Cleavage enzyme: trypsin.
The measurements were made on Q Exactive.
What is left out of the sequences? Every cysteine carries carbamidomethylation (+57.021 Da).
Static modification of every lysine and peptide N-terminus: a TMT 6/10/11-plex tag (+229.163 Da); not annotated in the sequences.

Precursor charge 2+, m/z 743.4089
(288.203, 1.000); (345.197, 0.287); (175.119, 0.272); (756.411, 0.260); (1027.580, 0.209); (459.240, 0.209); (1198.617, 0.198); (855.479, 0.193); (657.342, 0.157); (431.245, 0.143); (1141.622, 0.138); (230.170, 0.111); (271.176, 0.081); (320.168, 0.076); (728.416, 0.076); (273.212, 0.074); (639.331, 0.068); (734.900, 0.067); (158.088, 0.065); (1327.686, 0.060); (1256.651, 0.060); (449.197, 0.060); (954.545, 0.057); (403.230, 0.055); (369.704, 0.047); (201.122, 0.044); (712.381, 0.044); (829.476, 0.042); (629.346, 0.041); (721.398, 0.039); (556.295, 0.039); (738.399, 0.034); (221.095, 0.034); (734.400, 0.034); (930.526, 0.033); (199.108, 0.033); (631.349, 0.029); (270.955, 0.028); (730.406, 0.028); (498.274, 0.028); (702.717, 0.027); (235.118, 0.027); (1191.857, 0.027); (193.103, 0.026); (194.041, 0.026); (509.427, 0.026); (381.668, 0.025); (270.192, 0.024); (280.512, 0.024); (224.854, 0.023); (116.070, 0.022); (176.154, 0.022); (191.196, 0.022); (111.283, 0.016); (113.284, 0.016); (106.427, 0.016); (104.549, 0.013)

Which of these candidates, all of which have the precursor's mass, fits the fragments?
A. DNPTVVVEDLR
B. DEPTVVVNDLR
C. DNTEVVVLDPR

A fits best. A count of matched b and y ions gives 16 for A, 6 for B and 5 for C.

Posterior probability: 99%
Annotated peaks: 175.119 -> y_1; 199.108 -> internal-PT; 201.122 -> internal-TV; 230.170 -> intact tag; 270.192 -> y_2-H2O; 271.176 -> y_2-NH3; 288.203 -> y_2; 345.197 -> b_1; 403.230 -> y_3; 431.245 -> a_2; 459.240 -> b_2; 556.295 -> b_3; 629.346 -> a_4; 639.331 -> b_4-H2O; 657.342 -> b_4; 728.416 -> a_5; 730.406 -> y_6; 734.400 -> p-H2O²⁺; 734.900 -> p-NH3²⁺; 738.399 -> b_5-H2O; 756.411 -> b_5; 829.476 -> y_7; 855.479 -> b_6; 930.526 -> y_8; 954.545 -> b_7; 1027.580 -> y_9; 1141.622 -> y_10; 1198.617 -> b_9